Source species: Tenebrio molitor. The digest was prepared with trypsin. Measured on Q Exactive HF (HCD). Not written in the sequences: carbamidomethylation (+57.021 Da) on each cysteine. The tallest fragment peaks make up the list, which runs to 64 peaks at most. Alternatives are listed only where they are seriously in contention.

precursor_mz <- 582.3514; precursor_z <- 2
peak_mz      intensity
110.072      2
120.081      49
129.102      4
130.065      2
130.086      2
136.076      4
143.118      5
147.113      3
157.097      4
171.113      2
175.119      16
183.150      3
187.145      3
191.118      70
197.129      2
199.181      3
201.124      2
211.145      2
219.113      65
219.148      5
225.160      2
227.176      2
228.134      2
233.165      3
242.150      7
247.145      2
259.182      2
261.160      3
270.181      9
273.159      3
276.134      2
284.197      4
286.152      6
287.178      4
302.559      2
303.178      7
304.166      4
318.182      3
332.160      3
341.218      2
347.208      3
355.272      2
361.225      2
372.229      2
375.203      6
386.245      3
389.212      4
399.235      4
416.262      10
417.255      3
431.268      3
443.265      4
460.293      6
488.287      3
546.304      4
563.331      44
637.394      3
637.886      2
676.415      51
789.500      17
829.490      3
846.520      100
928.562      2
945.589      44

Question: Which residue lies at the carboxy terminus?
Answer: Arginine [R].

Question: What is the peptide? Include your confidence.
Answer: AFVGLIFLQR (almost certain)

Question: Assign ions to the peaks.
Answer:
y7 846.520
a2 191.118
b2 219.113
y5 676.415
Imm-F 120.081
y8 945.589
y4 563.331
y6 789.500
y1 175.119
y3 416.262
internal VGL 270.181
y2 303.178
internal LQ 242.150
y2-NH3 286.152
b4 375.203
a5 460.293
internal FV-CO 219.148
internal GL-CO 143.118
y3-NH3 399.235
internal FVG 304.166
internal GLI 284.197
y4-NH3 546.304
internal VG-CO 129.102
internal VG 157.097
b3 318.182
b5 488.287
internal IF-CO 233.165
internal IF 261.160
a4 347.208
internal GLIF 431.268
internal LI-CO 199.181
y7-NH3 829.490
internal GL 171.113
internal FV 247.145
y8-NH3 928.562
internal LI 227.176

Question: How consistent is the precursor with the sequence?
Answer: From the calculated m/z, 582.3504, an error of +1.7 ppm follows.

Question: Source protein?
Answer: Uncharacterized protein (GEV33_005291, A0A8J6HN71), residues 174 to 183.

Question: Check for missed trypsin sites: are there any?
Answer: Zero missed sites.